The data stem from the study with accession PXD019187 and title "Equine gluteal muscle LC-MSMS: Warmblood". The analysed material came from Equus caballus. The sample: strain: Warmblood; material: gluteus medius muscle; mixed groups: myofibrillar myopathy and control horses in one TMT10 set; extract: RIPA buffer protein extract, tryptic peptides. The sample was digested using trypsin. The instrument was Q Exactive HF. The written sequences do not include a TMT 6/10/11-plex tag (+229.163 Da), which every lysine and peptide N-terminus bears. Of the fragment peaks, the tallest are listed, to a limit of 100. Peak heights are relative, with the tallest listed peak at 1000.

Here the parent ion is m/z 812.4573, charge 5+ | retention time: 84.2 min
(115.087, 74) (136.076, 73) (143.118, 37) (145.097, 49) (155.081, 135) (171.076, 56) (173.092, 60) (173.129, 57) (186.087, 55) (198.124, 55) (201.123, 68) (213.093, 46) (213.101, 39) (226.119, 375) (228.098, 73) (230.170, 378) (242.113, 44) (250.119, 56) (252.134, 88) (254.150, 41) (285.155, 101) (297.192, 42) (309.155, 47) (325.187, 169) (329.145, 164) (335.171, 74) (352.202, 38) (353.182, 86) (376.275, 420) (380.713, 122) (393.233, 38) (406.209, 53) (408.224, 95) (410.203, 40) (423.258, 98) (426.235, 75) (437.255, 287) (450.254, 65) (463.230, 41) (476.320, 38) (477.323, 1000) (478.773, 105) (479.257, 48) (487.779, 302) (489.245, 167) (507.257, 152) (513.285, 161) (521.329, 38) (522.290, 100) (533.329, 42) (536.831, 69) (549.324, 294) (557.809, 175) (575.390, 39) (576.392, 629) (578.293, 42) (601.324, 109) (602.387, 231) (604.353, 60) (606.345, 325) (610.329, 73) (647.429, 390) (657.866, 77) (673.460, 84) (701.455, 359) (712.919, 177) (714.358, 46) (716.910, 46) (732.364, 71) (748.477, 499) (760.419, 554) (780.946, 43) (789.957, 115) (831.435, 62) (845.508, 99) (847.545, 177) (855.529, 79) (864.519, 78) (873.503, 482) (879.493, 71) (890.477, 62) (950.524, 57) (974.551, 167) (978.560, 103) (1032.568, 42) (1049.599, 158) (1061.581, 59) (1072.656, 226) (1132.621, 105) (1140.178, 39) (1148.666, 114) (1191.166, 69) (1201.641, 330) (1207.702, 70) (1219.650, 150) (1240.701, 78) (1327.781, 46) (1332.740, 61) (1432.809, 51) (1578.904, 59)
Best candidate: YGVGPGITSASIVANYPFKVPGPPGTPQVTAVTK
Confidence: very high, 99%
Calculated monoisotopic mass: 4057.2861 Da
Error: -8.9 ppm
Bonds covered: 23 of 33
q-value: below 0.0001
Protein: Titin (TTN, A0A5F5PKC5)
Organism: Equus caballus
Observed mass: 4057.250 Da
Residues whose order the peaks leave open: P5-G6, V13-Y16, P17-K19, P21-G22, P24-T26, P27-Q28
Fragment ions: 376.275 (y1 +K), 477.323 (y2 +T), 576.392 (y3 +V), 647.429 (y4 +A), 748.477 (y5 +T), 847.545 (y6 +V), 1072.656 (y8 +PQ), 536.831 (y8++), 1327.781 (y11 +PGT), 712.919 (y12++ +P), 1578.904 (y14 +PG), 789.957 (y14++), 1140.178 (y18++), 393.233 (b1 +Y), 450.254 (b2 +G), 549.324 (b3 +V), 606.345 (b4 +G), 760.419 (b6 +PG), 873.503 (b7 +I), 974.551 (b8 +T), 1061.581 (b9 +S), 1132.621 (b10 +A), 1219.650 (b11 +S), 1332.740 (b12 +I), 1191.166 (b19++), 1240.701 (b20++ +V), 780.946 (y14-H2O++), 1201.641 (b11-H2O), 521.329 (a3), 845.508 (a7), 145.097 (int TA-CO), 155.081 (int GP), 173.092 (int TA), 173.129 (int SI-CO), 186.087 (int AN), 198.124 (int PQ-CO), 201.123 (int SI), 226.119 (int PQ), 252.134 (int PGP), 254.150 (int VGP), 285.155 (int VAN), 309.155 (int GPPG), 325.187 (int PQV), 353.182 (int PPGT), 406.209 (int PGPPG), 426.235 (int TPQV), 507.257 (int PGPPGT), 578.293 (int PPGTPQ), 602.387 (int PFK), 701.455 (int PFKV), 855.529 (int PFKVPG), 136.076 (immonium Y), 230.170 (intact tag)